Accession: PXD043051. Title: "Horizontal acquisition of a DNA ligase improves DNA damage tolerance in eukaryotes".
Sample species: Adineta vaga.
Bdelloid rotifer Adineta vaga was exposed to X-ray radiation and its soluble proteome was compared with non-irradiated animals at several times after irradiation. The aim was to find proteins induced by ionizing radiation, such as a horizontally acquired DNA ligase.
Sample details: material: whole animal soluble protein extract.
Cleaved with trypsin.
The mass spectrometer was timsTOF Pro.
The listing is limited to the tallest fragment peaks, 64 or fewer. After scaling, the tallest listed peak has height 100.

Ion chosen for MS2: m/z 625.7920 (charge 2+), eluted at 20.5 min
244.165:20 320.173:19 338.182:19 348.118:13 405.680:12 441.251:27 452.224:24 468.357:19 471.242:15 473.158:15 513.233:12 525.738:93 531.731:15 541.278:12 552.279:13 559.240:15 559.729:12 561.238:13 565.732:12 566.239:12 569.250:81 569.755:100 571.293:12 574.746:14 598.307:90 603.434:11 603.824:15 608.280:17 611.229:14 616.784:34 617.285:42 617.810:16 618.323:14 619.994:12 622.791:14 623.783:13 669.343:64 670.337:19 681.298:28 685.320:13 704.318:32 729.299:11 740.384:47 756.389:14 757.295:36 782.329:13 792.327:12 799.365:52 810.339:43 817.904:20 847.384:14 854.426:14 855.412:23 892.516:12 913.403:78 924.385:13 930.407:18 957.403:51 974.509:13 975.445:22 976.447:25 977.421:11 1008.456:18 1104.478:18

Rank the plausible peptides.
LSHNNDEFFK, probability 99%

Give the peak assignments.
569.755 is y9(2+) M+1, 525.738 is y8(2+), 569.250 is y9(2+), 913.403 is y7, 799.365 is y6, 957.403 is b8, 810.339 is b7, 617.285 is prec-NH3(2+), 616.784 is prec-H2O(2+), 681.298 is b6, 441.251 is y3, 452.224 is b4, 338.182 is b3, 320.173 is b3-H2O, 1104.478 is b9, 685.320 is y5, 552.279 is y4-H2O, 782.329 is y6-NH3, 792.327 is b7-H2O, 405.680 is b7(2+)

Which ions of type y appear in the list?
y3, y5, y6, y7, y8 and y9.

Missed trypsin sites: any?
No.